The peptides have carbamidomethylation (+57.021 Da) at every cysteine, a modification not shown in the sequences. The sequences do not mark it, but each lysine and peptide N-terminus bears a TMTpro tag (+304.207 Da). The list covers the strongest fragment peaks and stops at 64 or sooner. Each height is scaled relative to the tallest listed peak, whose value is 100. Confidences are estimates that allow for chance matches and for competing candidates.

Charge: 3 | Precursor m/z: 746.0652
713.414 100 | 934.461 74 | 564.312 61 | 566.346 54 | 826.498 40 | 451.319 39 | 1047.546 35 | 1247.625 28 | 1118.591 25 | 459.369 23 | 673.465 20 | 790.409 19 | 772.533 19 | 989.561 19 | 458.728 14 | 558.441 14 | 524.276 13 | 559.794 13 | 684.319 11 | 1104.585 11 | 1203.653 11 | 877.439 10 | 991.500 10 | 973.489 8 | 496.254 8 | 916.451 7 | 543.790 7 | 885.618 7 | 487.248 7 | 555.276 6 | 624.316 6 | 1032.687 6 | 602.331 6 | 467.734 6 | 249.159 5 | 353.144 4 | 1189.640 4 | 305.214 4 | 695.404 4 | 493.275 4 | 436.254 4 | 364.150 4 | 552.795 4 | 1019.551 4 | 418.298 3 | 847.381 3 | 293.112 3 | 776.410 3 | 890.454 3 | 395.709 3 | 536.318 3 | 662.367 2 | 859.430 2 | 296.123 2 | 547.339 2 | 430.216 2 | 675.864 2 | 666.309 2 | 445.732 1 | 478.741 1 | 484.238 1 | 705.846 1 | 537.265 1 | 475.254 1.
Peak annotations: 451.319 [y1], 566.346 [y2], 713.414 [y3], 826.498 [y4], 989.561 [y5], 1189.640 [y7], 436.254 [b1], 493.275 [b2], 564.312 [b3], 790.409 [b5], 877.439 [b6], 934.461 [b7], 1047.546 [b8], 1118.591 [b9], 1247.625 [b10], 695.404 [y3-H2O], 859.430 [b6-H2O], 916.451 [b7-H2O], 536.318 [a3], 1019.551 [a8], 293.112 [int EY], 364.150 [int AEY], 484.238 [int PESGL], 555.276 [int PESGLA], 305.214 [intact tag]
Peptide: MGAPESGLAEYLFDK
Estimated probability: 99%
Modifications: only the fixed ones | Elemental formula: C89[13C]14H160N18[15N]4O30S | Calculated mass: 2235.1743 Da | Mass error: -0.2 ppm | Explained intensity: 68% | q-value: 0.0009 | From protein: Ferritin heavy chain (FTH1, P02794) | Position in protein: 159-173 | Organism: Homo sapiens | Order not shown by the fragments: P4-E5

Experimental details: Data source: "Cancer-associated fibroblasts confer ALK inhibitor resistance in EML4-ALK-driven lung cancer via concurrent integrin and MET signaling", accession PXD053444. The specimen is from Homo sapiens. Experimental condition: run type: fraction series; extract: whole proteome (no phospho-enrichment); tmt channels: vehicle (DMSO) or ALK inhibitor (AL1), monoculture or coculture with fibroblasts, 4 replicates each; fraction: 16. The sample was digested using trypsin. Note that the instrument was Q Exactive.